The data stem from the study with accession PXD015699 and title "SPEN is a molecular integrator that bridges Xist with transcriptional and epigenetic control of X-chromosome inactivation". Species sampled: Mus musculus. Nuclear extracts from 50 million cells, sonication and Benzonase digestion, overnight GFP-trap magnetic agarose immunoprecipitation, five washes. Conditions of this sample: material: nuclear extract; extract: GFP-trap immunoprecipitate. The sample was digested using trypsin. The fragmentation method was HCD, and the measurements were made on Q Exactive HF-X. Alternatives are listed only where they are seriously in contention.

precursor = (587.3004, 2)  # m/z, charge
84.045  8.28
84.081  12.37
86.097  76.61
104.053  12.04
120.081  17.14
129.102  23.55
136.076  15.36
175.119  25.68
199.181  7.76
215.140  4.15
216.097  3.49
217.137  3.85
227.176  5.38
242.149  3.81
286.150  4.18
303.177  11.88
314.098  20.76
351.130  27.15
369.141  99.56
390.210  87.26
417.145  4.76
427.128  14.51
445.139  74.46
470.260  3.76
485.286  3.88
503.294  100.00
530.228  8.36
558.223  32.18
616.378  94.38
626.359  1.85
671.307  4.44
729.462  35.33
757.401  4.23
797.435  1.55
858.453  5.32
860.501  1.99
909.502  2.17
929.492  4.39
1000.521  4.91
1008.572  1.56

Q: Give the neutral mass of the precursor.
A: 1172.586 Da, from (m/z − 1.00728) × 2.

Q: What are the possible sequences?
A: [-17.0265]-QDSMLLLSQR
Probability correct: 0.99
Alternatives: none

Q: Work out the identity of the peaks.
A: y4 503.29; y5 616.38; y3 390.21; L/I immonium 86.10; b4 445.14; y6 729.46; b5 558.22; y1 175.12; b3 314.10; b4-H2O 427.13; M immonium 104.05; y2 303.18; a5 530.23; a1 84.05; int LL-CO 199.18; int LL 227.18; a4 417.15; b6 671.31; y2-NH3 286.15; y4-H2O 485.29; int SQ 216.10; y7 860.50

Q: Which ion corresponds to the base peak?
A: m/z 503.294 = y4; the last 4 residues (LSQR), charge 1+.

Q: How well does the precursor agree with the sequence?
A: The calculated m/z equals 587.3003; accordingly, the error equals +0.2 ppm.

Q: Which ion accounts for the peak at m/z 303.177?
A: m/z 303.177 = y2; the last 2 residues (QR), charge 1+.